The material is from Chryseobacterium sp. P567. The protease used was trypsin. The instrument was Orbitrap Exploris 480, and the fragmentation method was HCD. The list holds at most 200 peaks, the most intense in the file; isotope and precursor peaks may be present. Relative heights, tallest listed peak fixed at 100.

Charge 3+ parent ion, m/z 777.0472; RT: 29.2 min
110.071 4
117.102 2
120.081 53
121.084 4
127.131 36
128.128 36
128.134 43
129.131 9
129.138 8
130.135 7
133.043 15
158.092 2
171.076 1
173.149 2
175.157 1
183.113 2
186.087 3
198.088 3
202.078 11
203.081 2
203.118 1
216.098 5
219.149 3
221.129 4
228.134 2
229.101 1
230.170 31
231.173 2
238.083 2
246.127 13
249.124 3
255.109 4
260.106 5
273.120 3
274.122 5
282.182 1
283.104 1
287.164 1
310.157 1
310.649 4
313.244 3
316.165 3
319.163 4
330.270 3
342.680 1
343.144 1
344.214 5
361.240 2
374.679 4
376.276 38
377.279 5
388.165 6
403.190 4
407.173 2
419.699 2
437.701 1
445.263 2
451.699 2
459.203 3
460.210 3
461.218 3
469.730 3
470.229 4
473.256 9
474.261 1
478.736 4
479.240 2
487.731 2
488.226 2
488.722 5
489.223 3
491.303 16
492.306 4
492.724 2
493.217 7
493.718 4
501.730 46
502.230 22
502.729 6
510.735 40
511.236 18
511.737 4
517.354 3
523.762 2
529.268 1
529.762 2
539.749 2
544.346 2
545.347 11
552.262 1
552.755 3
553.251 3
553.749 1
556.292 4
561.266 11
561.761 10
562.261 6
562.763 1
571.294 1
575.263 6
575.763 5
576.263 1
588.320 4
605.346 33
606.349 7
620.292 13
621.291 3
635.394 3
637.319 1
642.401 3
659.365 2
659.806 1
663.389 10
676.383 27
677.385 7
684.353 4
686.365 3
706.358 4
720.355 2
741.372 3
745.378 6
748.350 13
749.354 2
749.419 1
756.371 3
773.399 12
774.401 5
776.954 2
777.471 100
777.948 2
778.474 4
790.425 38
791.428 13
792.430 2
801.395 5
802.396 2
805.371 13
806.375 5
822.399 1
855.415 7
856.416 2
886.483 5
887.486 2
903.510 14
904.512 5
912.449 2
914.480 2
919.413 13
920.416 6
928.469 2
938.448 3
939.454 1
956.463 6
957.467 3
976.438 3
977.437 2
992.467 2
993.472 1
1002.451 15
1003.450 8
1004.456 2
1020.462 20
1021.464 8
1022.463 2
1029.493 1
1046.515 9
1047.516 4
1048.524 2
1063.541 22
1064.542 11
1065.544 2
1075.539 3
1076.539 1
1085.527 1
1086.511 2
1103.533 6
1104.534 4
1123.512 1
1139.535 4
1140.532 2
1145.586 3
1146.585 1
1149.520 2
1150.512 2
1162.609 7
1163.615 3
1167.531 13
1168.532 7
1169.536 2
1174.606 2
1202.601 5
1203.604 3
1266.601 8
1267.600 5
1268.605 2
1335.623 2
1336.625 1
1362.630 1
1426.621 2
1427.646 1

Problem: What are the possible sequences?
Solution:
- [TMT6plex]-NEM[Oxidation]QGNTFVC[Carbamidomethyl]LNANDK[TMT6plex] [0.99]

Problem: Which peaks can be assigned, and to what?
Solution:
120.081: F immonium
121.084: F immonium M+1
127.131: reporter ion
128.128: reporter ion
128.134: reporter ion
129.131: reporter ion
129.138: reporter ion
130.135: reporter ion
133.043: C(cam) immonium
158.092: internal QG-CO
186.087: internal QG
198.088: internal NT-H2O
216.098: internal NT
221.129: internal TF-CO
228.134: internal LN
230.170: whole tag
231.173: whole tag M+1
246.127: internal C[Carbamidomethyl]L-CO
249.124: internal TF
255.109: internal GNT-H2O
260.106: internal VC[Carbamidomethyl]
273.120: internal GNT
274.122: internal C[Carbamidomethyl]L
344.214: b(1)+
376.276: y(1)+
377.279: y(1)+ M+1
388.165: internal C[Carbamidomethyl]LN
407.173: internal FVC[Carbamidomethyl]
445.263: a(2)+
459.203: internal C[Carbamidomethyl]LNA
473.256: b(2)+
474.261: b(2)+ M+1
491.303: y(2)+
492.306: y(2)+ M+1
523.762: y(7)-NH3++
556.292: b(3)-CH4SO+
588.320: y(3)-NH3+
605.346: y(3)+
606.349: y(3)+ M+1
620.292: b(3)+
621.291: b(3)+ M+1
676.383: y(4)+
677.385: y(4)+ M+1
684.353: b(4)-CH4SO+
720.355: a(4)+
741.372: b(5)-CH4SO+
748.350: b(4)+
749.354: b(4)+ M+1
773.399: y(5)-NH3+
774.401: y(5)-NH3+ M+1
790.425: y(5)+
791.428: y(5)+ M+1
792.430: y(5)+ M+2
805.371: b(5)+
806.375: b(5)+ M+1
855.415: b(6)-CH4SO+
856.416: b(6)-CH4SO+ M+1
886.483: y(6)-NH3+
887.486: y(6)-NH3+ M+1
903.510: y(6)+
904.512: y(6)+ M+1
919.413: b(6)+
920.416: b(6)+ M+1
956.463: b(7)-CH4SO+
957.467: b(7)-CH4SO+ M+1
992.467: a(7)+
993.472: a(7)+ M+1
1002.451: b(7)-H2O+
1003.450: b(7)-H2O+ M+1
1004.456: b(7)-H2O+ M+2
1020.462: b(7)+
1021.464: b(7)+ M+1
1022.463: b(7)+ M+2
1046.515: y(7)-NH3+
1047.516: y(7)-NH3+ M+1
1048.524: y(7)-NH3+ M+2
1063.541: y(7)+
1064.542: y(7)+ M+1
1065.544: y(7)+ M+2
1103.533: b(8)-CH4SO+
1104.534: b(8)-CH4SO+ M+1
1139.535: a(8)+
1140.532: a(8)+ M+1
1145.586: y(8)-NH3+
1146.585: y(8)-NH3+ M+1
1149.520: b(8)-H2O+
1150.512: b(8)-NH3+
1162.609: y(8)+
1163.615: y(8)+ M+1
1167.531: b(8)+
1168.532: b(8)+ M+1
1169.536: b(8)+ M+2
1202.601: b(9)-CH4SO+
1203.604: b(9)-CH4SO+ M+1
1266.601: b(9)+
1267.600: b(9)+ M+1
1268.605: b(9)+ M+2
1362.630: b(10)-CH4SO+
1426.621: b(10)+

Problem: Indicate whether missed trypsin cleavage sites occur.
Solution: The peptide contains none.

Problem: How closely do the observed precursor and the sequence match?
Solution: Calc. m/z 777.0487, error -2.0 ppm.

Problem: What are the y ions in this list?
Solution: y1, y2, y3, y4, y5, y6, y7 and y8.